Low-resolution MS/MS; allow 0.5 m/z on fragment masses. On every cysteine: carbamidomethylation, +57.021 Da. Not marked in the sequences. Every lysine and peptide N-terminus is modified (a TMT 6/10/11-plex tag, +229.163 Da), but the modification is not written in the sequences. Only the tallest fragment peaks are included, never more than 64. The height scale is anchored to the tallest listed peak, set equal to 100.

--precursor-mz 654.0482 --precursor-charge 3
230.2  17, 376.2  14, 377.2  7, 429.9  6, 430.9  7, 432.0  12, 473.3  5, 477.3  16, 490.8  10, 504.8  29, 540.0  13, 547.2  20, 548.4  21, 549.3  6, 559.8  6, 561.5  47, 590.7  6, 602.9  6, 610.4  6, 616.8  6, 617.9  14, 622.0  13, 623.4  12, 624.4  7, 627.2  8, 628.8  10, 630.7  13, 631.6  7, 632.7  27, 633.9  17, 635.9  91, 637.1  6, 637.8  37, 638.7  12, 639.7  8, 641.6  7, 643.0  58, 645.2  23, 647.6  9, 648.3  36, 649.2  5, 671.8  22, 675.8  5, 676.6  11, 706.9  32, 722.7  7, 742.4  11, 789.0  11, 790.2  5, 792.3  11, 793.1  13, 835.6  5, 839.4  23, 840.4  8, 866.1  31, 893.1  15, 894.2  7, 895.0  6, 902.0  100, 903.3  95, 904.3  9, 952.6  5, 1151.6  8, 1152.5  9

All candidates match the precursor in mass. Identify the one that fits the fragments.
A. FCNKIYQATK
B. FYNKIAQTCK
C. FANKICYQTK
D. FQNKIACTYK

Choice A, FCNKIYQATK. b and y ions matched in the spectrum: 14 for A, 6 for B, 6 for C and 6 for D.

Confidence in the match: almost certain, 99%
Annotated peaks:
m/z 376.2: y1
m/z 477.3: y2
m/z 504.8: b4++
m/z 548.4: y3
m/z 549.3: y3 isotope
m/z 561.5: b5++
m/z 623.4: a3
m/z 643.0: b6++
m/z 648.3: prec-H2O+++
m/z 676.6: y4
m/z 706.9: b7++
m/z 742.4: b8++
m/z 792.3: y9++
m/z 793.1: b9++
m/z 839.4: y5
m/z 840.4: y5 isotope
m/z 952.6: y6